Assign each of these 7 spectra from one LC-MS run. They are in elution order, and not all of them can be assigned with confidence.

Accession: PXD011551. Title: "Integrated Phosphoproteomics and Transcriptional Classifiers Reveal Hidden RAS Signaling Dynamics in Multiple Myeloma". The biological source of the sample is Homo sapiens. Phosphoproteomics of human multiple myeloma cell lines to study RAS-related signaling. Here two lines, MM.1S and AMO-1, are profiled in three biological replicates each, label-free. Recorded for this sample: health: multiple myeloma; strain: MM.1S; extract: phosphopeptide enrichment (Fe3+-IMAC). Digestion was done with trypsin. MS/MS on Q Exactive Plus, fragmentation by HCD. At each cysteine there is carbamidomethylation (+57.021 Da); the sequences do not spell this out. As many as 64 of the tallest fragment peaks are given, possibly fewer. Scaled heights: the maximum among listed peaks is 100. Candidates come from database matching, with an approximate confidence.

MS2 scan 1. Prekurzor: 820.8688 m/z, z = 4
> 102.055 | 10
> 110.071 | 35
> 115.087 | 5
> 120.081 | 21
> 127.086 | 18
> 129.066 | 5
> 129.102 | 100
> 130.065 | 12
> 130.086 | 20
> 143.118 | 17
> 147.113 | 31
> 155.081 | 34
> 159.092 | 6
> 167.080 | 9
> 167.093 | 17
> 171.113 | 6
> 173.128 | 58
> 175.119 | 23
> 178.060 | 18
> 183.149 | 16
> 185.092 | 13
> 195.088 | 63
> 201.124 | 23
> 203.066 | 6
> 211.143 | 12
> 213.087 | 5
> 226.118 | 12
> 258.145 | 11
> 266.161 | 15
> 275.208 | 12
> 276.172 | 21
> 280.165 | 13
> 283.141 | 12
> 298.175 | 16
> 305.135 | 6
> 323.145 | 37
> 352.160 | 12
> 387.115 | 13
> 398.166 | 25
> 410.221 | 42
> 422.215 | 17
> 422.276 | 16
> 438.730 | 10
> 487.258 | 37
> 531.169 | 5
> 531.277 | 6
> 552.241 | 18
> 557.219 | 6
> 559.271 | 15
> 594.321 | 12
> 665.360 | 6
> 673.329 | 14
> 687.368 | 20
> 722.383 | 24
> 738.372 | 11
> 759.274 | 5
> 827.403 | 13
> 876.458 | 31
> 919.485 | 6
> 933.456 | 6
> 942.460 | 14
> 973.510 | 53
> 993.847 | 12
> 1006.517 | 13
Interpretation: GHQVHKS[Phospho]WPLSIS[Phospho]DSDSGLDPGPGAGDFKK at M+1 (confidence 25%); GHQVHKS[Phospho]WPLS[Phospho]ISDSDSGLDPGPGAGDFKK at M+1 (confidence 20%); GHQVHKS[Phospho]WPLSISDS[Phospho]DSGLDPGPGAGDFKK at M+1 (confidence 15%); GHQVHKSWPLS[Phospho]IS[Phospho]DSDSGLDPGPGAGDFKK at M+1 (confidence 10%)
Same sequence; the site is what is uncertain.
Precursor neutral mass: 3279.446 Da (M+1 peak)
Explained peaks (first sequence):
immonium H: 110.071
immonium F: 120.081
int PG-28: 127.086
int GA: 129.066
y1-18: 129.102
y1-17: 130.086
int GL-28: 143.118
y1: 147.113
int PG: 155.081
immonium W: 159.092
a2: 167.093
int GL: 171.113
int LS-28: 173.128
int PL-28: 183.149
int DP-28: 185.092
b2: 195.088
int LS: 201.124
int DS: 203.066
int PL: 211.143
int DP: 213.087
int PGA: 226.118
int SGL: 258.145
int HK: 266.161
y2: 275.208
int FK: 276.172
int PLS-18: 280.165
int GPGA: 283.141
int PLS: 298.175
b3-18: 305.135
b3: 323.145
int PGAGD: 398.166
y8(2+): 410.221
b4: 422.215
y3: 422.276
y9(2+): 438.730
y10(2+): 487.258
a5: 531.277
b5: 559.271
y5: 594.321
y6: 665.360
b6: 687.368
y7: 722.383
y9: 876.458
b8-98: 942.460
y10: 973.510

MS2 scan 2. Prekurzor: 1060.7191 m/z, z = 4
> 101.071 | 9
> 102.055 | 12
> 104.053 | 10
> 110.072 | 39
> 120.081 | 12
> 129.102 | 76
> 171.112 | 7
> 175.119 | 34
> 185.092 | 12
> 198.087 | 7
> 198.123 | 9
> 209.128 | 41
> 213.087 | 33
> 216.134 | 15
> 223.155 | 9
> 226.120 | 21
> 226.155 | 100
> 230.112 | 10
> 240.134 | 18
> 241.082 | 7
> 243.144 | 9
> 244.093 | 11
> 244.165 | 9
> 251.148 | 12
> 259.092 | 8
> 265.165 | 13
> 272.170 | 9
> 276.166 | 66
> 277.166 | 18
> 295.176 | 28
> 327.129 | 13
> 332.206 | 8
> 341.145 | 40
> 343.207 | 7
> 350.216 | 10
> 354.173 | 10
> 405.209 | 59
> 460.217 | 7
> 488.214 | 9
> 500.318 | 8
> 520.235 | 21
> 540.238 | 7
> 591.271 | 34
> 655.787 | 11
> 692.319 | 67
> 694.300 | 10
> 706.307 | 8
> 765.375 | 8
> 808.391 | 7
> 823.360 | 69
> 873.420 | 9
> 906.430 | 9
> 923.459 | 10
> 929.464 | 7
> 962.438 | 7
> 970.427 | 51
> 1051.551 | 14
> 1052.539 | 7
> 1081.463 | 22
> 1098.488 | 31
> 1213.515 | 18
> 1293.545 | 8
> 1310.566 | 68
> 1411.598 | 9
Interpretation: KPS[Phospho]GLNGEASKS[Phospho]QEMVHLVNKESSETPDQFMTADETR at M+2 (confidence 30%); KPS[Phospho]GLNGEASKSQEMVHLVNKES[Phospho]SETPDQFMTADETR at M+2 (confidence 15%); KPS[Phospho]GLNGEASKSQEMVHLVNKESS[Phospho]ETPDQFMTADETR at M+2 (confidence 15%); KPSGLNGEAS[Phospho]KS[Phospho]QEMVHLVNKESSETPDQFMTADETR at M+2 (confidence 10%)
Same sequence; the site is what is uncertain.
Precursor neutral mass: 4238.847 Da (M+2 peak)
Explained peaks (first sequence):
immonium Q: 101.071
immonium E: 102.055
immonium M: 104.053
immonium H: 110.072
immonium F: 120.081
int GL: 171.112
y1: 175.119
int PD-28: 185.092
int SK-18: 198.123
b2-17: 209.128
int PD: 213.087
int SK: 216.134
int HL-28: 223.155
b2: 226.155
int NK: 243.144
int DQ: 244.093
int HL: 251.148
y2: 276.166
b3-98: 295.176
int PDQ: 341.145
int VHL: 350.216
y3: 405.209
int QEMV: 488.214
y4: 520.235
y5: 591.271
y11(2+): 655.787
y6: 692.319
y12(2+): 706.307
y7: 823.360
b10-98: 923.459
y8: 970.427
b11-98: 1051.551
y9-17: 1081.463
y9: 1098.488
y10: 1213.515
y11-17: 1293.545
y11: 1310.566

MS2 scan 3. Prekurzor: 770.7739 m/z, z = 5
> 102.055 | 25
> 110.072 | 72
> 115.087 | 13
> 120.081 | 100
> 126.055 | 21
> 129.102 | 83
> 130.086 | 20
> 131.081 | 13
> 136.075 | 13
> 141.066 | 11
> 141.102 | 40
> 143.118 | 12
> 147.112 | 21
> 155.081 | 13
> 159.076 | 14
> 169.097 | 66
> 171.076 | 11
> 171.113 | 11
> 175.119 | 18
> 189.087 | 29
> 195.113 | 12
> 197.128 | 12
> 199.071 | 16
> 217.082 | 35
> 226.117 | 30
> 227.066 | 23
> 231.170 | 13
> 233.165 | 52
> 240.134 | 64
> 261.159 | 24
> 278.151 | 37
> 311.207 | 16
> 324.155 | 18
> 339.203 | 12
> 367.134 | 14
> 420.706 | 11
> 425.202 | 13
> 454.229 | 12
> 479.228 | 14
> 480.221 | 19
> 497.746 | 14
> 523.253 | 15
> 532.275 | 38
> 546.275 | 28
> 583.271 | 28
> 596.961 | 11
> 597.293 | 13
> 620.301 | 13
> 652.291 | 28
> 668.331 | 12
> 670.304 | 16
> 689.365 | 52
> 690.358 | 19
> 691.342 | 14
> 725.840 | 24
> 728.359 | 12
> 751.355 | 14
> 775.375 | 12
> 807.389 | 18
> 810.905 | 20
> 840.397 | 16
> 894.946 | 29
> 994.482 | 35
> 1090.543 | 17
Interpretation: IFPPET[Phospho]SASVAATPPPSTASAPAAVN[Deamidated]SSASADKPLSNMK at M+1 (confidence 90%)
Modified residues: phosphorylation on T6 and deamidation on N26 | Formula: C163H263N42O61PS | Share of listed intensity explained: 43% | Bonds covered: 11 of 38 | Precursor neutral mass: 3848.833 Da (M+1 peak)
Explained peaks:
immonium E: 102.055
immonium F: 120.081
y1-18: 129.102
y1-17: 130.086
y1: 147.112
a2: 233.165
int APA: 240.134
b2: 261.159
y2: 278.151
int PPE: 324.155
int PAAV: 339.203
int PPSTA: 454.229
y4: 479.228
y18(3+): 596.961
y18(3+) 13C: 597.293
y13(2+): 668.331
y6: 689.365
y14(2+): 725.840
y15(2+): 775.375
y16(2+): 810.905
y18(2+): 894.946
y10: 1090.543

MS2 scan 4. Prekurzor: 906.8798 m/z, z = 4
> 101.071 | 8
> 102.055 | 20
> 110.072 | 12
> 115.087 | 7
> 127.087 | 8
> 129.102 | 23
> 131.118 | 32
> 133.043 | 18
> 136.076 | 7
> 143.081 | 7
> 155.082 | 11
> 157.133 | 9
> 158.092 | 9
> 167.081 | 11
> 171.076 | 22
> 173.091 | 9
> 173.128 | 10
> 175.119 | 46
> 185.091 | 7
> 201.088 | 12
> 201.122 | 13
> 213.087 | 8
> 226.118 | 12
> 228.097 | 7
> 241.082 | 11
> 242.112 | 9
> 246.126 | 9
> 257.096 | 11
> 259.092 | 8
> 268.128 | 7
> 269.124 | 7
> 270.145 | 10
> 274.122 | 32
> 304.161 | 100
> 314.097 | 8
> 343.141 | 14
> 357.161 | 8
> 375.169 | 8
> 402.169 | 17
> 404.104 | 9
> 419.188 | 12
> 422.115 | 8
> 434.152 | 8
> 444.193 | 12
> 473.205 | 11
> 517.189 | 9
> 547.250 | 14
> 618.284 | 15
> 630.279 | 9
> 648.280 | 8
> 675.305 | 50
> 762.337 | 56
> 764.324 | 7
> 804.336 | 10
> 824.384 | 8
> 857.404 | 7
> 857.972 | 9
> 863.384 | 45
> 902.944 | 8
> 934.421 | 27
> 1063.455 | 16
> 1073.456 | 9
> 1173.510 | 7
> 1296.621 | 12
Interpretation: LCCTLSSLSS[Phospho]AAETGRDPLDSEEEATSGAQDER at M+2 (confidence 20%); LCCTLSSLS[Phospho]SAAETGRDPLDSEEEATSGAQDER at M+2 (confidence 20%); LCCTLSSLSSAAETGRDPLDS[Phospho]EEEATSGAQDER at M+2 (confidence 15%); LCCTLSS[Phospho]LSSAAETGRDPLDSEEEATSGAQDER at M+2 (confidence 15%)
Same sequence; the site is what is uncertain.
Precursor neutral mass: 3623.490 Da (M+2 peak)
Explained peaks (first sequence):
immonium Q: 101.071
immonium E: 102.055
int AA-28: 115.087
immonium C(cam): 133.043
int AA: 143.081
int AT-18: 155.082
y1-17: 158.092
int AT: 173.091
int LS-28: 173.128
y1: 175.119
int DP-28: 185.091
int AE: 201.088
int LS: 201.122
int DP: 213.087
int EE-18: 241.082
a2: 246.126
int EE: 259.092
b2: 274.122
y2: 304.161
int CTL-18: 357.161
int CTL: 375.169
int CCT-18: 404.104
y3: 419.188
int CCT: 422.115
b3: 434.152
b4-18: 517.189
y4: 547.250
y5: 618.284
b5-18: 630.279
b5: 648.280
y6: 675.305
y7: 762.337
b7-18: 804.336
y8: 863.384
y9: 934.421
y10: 1063.455
y20-17(2+): 1073.456
y22-17(2+): 1173.510

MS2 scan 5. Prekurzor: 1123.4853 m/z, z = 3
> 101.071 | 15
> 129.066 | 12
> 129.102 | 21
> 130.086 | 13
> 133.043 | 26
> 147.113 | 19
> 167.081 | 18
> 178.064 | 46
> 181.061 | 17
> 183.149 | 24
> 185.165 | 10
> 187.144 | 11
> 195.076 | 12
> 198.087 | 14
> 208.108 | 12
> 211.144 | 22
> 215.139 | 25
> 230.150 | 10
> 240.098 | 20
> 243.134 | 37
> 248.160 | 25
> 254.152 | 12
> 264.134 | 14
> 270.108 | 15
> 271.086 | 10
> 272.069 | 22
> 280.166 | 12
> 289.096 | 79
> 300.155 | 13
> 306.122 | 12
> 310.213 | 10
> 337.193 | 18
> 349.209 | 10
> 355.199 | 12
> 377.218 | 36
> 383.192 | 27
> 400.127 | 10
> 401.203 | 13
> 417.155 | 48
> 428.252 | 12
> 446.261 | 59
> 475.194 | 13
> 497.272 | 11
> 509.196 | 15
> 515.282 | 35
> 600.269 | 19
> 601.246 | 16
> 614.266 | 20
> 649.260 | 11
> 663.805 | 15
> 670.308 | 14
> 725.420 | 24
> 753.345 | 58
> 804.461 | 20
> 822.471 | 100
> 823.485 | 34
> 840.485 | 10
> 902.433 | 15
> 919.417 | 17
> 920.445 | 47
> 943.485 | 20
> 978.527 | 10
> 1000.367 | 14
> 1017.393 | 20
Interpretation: CQQPRT[Phospho]PS[Phospho]PLVLEGTIEQSS[Phospho]PPLS[Phospho]PTTK (confidence 70%); CQQPRT[Phospho]PS[Phospho]PLVLEGTIEQS[Phospho]SPPLS[Phospho]PTTK (confidence 20%); CQQPRT[Phospho]PS[Phospho]PLVLEGT[Phospho]IEQSSPPLS[Phospho]PTTK (confidence 5%)
Same sequence; the site is what is uncertain.
Precursor neutral mass: 3367.434 Da
Explained peaks (first sequence):
immonium Q: 101.071
y1-18: 129.102
y1-17: 130.086
a1: 133.043
y1: 147.113
int PL-28: 183.149
int TI-28: 187.144
int PL: 211.144
int TI: 215.139
y2-18: 230.150
int LE: 243.134
y2: 248.160
b2-18: 271.086
b2-17: 272.069
b2: 289.096
int LEG: 300.155
int PLV: 310.213
y3: 349.209
b3-17: 400.127
int LEGT: 401.203
b3: 417.155
y4-18: 428.252
y4: 446.261
int PS[Phospho]PL: 475.194
y5-98: 515.282
b10-98(2+): 614.266
b11-98(2+): 663.805
b5: 670.308
y7-98: 725.420
b6-98: 753.345
y8-98: 822.471
y8-18: 902.433
y8: 920.445
b8-98: 1017.393

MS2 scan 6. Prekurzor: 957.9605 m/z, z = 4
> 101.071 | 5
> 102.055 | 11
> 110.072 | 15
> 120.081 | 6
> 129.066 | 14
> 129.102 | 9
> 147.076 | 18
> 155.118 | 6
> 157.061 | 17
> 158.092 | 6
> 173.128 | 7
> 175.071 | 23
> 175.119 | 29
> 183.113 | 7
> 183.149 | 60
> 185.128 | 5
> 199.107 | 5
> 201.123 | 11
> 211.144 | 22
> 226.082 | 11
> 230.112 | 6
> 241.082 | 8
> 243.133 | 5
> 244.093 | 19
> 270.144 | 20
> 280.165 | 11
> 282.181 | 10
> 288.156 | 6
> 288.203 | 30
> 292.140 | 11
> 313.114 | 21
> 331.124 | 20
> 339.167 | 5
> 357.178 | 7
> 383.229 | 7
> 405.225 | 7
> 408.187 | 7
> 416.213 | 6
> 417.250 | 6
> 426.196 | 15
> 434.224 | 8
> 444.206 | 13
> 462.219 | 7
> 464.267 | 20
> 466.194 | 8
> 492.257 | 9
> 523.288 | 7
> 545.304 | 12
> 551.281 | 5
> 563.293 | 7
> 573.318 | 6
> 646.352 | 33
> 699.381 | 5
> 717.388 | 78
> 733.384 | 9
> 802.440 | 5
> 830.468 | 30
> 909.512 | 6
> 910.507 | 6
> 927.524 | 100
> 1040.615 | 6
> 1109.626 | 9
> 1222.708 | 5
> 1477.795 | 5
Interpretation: SSSSLLASPGHIS[Phospho]VKEPT[Phospho]PSIASDIS[Phospho]LPIATQELR (confidence 25%); SSSSLLASPGHISVKEPT[Phospho]PS[Phospho]IASDIS[Phospho]LPIATQELR (confidence 20%); SSSSLLASPGHIS[Phospho]VKEPTPS[Phospho]IASDIS[Phospho]LPIATQELR (confidence 15%); SSSSLLAS[Phospho]PGHIS[Phospho]VKEPT[Phospho]PSIASDISLPIATQELR (confidence 10%)
Same sequence; the site is what is uncertain.
Precursor neutral mass: 3827.813 Da
Explained peaks (first sequence):
immonium Q: 101.071
immonium E: 102.055
immonium H: 110.072
a2: 147.076
b2-18: 157.061
y1-17: 158.092
int SL-28: 173.128
b2: 175.071
y1: 175.119
int SL-18: 183.113
int LP-28: 183.149
int LA: 185.128
int SL: 201.123
int LP: 211.144
int TQ: 230.112
int EL: 243.133
b3-18: 244.093
int SSL-18: 270.144
int PIA: 282.181
int SSL: 288.156
y2: 288.203
int PGH: 292.140
b4-18: 331.124
int PIAT: 383.229
int PGHI: 405.225
y3: 417.250
a5: 434.224
b5-18: 444.206
b5: 462.219
y8(2+): 464.267
y4: 545.304
y6-18: 699.381
y6: 717.388
y7: 830.468
y8-18: 909.512
y8-17: 910.507
y8: 927.524
y9: 1040.615
y10-98: 1109.626
y11-98: 1222.708

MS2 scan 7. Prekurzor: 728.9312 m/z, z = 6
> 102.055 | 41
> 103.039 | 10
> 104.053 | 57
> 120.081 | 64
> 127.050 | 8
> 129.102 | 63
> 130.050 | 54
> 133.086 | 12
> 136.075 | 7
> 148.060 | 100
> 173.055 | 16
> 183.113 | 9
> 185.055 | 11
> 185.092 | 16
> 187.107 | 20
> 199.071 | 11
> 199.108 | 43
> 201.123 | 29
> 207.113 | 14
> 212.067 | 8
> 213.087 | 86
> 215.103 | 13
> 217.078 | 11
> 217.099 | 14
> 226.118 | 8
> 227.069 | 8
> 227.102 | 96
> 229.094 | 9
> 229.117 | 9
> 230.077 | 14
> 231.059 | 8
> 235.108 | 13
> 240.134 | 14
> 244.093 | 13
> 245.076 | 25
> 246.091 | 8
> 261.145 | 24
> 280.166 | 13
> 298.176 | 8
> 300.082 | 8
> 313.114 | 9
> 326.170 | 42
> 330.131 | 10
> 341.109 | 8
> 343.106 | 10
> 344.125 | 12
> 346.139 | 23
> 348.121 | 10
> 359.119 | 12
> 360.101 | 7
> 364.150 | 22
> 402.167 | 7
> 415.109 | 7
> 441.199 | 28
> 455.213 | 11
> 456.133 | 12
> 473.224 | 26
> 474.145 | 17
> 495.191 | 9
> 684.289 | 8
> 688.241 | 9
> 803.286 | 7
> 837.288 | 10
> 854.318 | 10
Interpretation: FSEMMNNMGGDEDVDLPEVDGADDDS[Phospho]QDS[Phospho]DDEKMPDLE at M+2 (confidence 60%)
Precursor neutral mass: 4367.544 Da (M+2 peak)
Explained peaks:
immonium E: 102.055
immonium M: 104.053
immonium F: 120.081
y1-18: 130.050
y1: 148.060
a2: 207.113
b2-18: 217.099
int GGD: 230.077
b2: 235.108
int DGA: 244.093
int MGG: 246.091
y2: 261.145
int DLP: 326.170
int DVD: 330.131
int MPD: 344.125
b3-18: 346.139
int SEM: 348.121
int GGDE: 359.119
int DED: 360.101
b3: 364.150
int PEVD: 441.199
y4-18: 455.213
y4: 473.224
b4: 495.191
b7-17: 837.288
b7: 854.318